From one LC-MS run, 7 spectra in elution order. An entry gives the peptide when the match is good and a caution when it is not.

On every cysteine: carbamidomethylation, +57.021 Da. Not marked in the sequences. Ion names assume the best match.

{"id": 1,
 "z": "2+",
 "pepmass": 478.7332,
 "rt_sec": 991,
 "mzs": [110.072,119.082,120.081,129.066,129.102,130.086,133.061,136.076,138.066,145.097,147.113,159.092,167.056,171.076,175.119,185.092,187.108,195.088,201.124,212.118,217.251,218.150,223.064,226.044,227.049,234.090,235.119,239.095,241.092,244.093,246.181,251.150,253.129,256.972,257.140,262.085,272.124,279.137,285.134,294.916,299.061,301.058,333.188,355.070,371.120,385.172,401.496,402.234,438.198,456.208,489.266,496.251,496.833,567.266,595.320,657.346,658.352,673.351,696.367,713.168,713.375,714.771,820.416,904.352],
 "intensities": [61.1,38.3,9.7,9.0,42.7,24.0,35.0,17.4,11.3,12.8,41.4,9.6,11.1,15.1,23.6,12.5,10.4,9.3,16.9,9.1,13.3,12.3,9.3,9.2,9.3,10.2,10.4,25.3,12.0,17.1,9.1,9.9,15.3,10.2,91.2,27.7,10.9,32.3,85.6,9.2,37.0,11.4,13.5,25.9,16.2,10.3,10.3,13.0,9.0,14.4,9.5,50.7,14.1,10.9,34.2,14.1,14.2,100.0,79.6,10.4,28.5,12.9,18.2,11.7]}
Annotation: none
Sequence: no reliable match

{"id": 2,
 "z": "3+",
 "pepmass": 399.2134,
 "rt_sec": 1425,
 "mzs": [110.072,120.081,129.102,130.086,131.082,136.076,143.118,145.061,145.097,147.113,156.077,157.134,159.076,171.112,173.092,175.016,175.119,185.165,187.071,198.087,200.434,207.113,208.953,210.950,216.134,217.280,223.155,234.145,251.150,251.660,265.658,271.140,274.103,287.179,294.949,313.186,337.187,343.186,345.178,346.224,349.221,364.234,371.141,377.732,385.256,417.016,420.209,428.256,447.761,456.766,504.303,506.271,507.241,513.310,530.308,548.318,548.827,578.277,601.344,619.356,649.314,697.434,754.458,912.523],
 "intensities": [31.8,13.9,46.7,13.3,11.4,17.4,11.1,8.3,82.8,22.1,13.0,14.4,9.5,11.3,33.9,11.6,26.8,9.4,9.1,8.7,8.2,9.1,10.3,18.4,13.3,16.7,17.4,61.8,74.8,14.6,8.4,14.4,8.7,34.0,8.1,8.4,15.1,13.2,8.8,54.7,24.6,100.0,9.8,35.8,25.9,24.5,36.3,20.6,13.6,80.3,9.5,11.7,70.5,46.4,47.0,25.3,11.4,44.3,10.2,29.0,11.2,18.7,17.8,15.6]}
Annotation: none
Sequence: no reliable match

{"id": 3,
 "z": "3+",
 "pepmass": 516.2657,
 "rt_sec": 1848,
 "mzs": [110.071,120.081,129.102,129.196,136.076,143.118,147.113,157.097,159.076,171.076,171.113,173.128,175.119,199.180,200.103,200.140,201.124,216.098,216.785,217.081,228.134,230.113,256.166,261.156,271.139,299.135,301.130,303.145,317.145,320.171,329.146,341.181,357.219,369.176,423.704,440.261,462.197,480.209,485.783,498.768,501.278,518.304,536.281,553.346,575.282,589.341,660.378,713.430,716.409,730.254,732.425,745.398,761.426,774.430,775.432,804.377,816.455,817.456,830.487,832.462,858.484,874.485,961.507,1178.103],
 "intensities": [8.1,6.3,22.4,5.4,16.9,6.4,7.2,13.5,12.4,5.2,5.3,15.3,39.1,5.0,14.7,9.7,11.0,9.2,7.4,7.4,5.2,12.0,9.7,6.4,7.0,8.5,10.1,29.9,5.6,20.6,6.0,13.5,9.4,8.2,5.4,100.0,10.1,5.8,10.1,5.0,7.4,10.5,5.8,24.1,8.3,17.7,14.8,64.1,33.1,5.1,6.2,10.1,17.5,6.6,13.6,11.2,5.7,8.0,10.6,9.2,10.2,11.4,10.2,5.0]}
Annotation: 175.119 (y1 +R), 518.304 (y3 +TK[+114.0429]), 589.341 (y4 +A), 660.378 (y5 +A), 761.426 (y6 +T), 832.462 (y7 +A), 961.507 (y8 +E), 217.081 (b2 +ES), 501.278 (y3-NH3), 536.281 (y9-H2O++), 369.176 (b4-H2O)
Sequence: ESAVAQEATAATK[+114.0429]R
Match probability: 99%
Theoretical neutral mass: 1545.7747 Da
Share of listed intensity explained: 18%
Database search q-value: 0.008
From protein: Uncharacterized protein (A0A0F7STV6)

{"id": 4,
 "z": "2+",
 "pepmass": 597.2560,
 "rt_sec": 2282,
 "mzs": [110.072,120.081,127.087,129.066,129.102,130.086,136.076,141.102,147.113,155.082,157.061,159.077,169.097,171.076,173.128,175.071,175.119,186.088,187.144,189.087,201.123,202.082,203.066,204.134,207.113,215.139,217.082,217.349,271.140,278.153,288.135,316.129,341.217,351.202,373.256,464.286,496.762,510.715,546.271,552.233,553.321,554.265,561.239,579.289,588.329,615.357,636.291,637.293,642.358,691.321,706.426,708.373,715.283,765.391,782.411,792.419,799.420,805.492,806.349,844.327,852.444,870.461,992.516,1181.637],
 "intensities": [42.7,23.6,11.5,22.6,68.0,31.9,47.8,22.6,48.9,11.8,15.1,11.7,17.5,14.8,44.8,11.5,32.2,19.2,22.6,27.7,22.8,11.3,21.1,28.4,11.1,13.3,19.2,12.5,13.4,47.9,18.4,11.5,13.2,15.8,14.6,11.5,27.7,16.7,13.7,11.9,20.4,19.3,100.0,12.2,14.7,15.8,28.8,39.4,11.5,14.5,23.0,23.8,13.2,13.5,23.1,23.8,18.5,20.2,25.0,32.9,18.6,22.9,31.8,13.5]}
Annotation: none
Sequence: unknown

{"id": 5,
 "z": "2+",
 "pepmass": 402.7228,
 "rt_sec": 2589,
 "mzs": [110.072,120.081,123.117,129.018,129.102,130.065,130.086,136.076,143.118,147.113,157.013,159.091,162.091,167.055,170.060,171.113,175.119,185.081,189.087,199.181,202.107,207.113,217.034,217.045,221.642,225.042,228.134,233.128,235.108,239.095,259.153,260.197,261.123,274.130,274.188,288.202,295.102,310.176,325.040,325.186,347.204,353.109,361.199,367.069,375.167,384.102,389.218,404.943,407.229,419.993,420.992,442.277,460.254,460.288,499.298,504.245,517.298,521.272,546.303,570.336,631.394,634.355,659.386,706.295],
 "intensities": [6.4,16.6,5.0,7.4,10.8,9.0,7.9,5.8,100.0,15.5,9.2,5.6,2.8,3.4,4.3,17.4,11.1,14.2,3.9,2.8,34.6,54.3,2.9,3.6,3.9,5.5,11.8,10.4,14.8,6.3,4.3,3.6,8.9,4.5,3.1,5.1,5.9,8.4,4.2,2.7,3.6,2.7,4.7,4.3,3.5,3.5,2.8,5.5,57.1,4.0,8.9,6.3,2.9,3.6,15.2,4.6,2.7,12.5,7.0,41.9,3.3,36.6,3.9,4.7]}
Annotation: 175.119 (y1 +R), 442.277 (y4 +PLG), 221.642 (y4++), 499.298 (y5 +G), 570.336 (y6 +A), 235.108 (b2 +SF), 207.113 (a2), 325.186 (int GPLG), 120.081 (imm. F)
Sequence: SFAGPLGR
Match probability: 55%
Not ruled out: other 45%

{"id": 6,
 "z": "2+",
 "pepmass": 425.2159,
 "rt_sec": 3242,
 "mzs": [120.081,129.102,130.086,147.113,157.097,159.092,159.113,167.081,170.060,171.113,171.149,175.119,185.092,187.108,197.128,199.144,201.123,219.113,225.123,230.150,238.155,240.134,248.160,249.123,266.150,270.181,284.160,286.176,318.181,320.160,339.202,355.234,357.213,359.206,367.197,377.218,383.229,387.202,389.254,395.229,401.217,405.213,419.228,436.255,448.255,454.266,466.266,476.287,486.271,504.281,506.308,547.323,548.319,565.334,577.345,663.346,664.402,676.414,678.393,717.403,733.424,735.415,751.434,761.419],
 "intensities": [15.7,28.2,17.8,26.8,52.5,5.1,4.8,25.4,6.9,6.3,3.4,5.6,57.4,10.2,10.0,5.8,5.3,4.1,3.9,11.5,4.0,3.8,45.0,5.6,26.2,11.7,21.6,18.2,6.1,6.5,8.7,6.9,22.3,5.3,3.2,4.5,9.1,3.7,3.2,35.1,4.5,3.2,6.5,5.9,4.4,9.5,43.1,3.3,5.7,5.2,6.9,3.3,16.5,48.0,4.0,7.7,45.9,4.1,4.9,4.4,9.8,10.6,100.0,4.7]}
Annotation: none
Sequence: no reliable match

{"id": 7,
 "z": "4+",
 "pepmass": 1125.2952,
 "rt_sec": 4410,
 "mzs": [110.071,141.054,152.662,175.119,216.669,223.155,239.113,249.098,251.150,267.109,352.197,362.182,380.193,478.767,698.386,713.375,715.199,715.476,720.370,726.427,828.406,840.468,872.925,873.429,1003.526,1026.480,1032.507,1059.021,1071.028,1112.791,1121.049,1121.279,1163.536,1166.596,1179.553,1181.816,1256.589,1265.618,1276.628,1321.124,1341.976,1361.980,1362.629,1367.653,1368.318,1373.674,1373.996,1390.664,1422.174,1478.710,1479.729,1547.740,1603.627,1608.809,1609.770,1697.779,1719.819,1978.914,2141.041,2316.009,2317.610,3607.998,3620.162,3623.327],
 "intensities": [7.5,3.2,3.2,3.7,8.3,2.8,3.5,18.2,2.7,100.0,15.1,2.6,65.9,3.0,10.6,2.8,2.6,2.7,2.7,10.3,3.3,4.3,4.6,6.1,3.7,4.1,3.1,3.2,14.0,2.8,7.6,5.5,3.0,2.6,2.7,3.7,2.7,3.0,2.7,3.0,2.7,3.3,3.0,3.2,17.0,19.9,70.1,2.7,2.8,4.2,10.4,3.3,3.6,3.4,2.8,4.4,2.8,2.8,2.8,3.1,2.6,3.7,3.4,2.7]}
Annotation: none
Sequence: no confident match

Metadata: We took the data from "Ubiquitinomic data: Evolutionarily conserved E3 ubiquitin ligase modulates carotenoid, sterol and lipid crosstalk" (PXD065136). Organism of origin: Phaffia rhodozyma. Recorded for this sample: strain: CBS 6938; genotype: wild type; material: cells; time: 12 h culture; extract: K-ε-GG ubiquitin remnant peptide enrichment. Digest: trypsin. How were the spectra acquired? On Q Exactive HF-X, using HCD.